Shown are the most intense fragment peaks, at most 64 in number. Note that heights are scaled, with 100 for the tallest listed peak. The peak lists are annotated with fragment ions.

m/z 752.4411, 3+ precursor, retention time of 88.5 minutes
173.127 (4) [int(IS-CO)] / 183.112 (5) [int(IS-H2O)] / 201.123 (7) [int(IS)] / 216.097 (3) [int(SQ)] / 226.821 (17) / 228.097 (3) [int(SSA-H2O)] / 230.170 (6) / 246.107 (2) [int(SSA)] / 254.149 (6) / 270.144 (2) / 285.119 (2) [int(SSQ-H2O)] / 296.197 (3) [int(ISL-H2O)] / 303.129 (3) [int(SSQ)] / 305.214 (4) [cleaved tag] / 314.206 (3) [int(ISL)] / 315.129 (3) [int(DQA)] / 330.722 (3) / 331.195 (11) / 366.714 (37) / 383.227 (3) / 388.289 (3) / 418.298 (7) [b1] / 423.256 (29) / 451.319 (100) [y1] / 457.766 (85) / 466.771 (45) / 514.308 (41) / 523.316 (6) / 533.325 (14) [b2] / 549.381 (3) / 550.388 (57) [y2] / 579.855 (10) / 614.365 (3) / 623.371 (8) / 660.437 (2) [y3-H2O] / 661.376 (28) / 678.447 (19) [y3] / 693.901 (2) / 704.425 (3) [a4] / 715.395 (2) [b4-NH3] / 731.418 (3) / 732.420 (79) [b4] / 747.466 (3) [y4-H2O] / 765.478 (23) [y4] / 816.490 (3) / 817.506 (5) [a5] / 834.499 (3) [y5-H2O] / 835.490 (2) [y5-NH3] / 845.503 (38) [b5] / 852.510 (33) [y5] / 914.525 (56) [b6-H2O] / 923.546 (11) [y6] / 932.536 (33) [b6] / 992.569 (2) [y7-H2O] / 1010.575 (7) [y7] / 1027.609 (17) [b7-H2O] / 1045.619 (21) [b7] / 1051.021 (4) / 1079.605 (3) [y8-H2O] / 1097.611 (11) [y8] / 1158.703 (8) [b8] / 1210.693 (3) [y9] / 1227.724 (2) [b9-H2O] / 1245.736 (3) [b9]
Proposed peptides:
* [TMTpro]-LDQAISLLSSASSQVK[TMTpro] (confident)
Modified residues: a TMTpro tag on the N-terminus and a TMTpro tag on K16 | Elemental formula: C86[13C]14H173N21[15N]4O32 | Precursor error: -0.7 ppm

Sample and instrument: Cleaved with trypsin. Spectrometer: Orbitrap Fusion Lumos.